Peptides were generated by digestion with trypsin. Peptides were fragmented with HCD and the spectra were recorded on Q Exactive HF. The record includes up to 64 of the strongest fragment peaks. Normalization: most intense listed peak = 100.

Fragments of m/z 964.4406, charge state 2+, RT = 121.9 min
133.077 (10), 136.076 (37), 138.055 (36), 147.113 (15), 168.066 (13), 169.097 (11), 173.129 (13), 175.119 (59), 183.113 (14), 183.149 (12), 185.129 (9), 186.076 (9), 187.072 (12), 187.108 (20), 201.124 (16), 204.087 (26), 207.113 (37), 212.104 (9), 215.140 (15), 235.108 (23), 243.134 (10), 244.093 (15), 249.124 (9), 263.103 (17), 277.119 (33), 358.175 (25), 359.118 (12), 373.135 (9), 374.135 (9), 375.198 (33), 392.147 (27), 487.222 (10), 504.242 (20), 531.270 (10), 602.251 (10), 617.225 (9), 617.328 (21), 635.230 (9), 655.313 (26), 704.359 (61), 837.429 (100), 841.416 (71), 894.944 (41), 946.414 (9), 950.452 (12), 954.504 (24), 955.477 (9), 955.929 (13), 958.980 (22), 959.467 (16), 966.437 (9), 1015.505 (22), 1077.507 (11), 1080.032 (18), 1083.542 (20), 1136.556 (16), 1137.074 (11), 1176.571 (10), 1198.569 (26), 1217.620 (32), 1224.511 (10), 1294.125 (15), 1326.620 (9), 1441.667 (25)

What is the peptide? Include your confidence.
[Gln->pyro-Glu]-QVFEDQDELHSLEAER
Assignment confidence: confident, 99%

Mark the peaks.
841.416: y7, 704.359: y6, 175.119: y1, 375.198: y3, 392.147: int. FED, 1198.569: y10, 655.313: y11-NH3++, 1441.667: y12, 358.175: b3, 954.504: y8, 617.328: y5, 504.242: y4, 1083.542: y9, 183.113: a2, 955.929: precursor-NH3++, 359.118: int. DQD, 487.222: b4, 1224.511: b10, 602.251: b5, 374.135: int. FED-H2O, 373.135: int. EDQ, 1326.620: y11

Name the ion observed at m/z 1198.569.
The peak at m/z 1198.569 is y10: the last 10 residues (DELHSLEAER), charge 1+.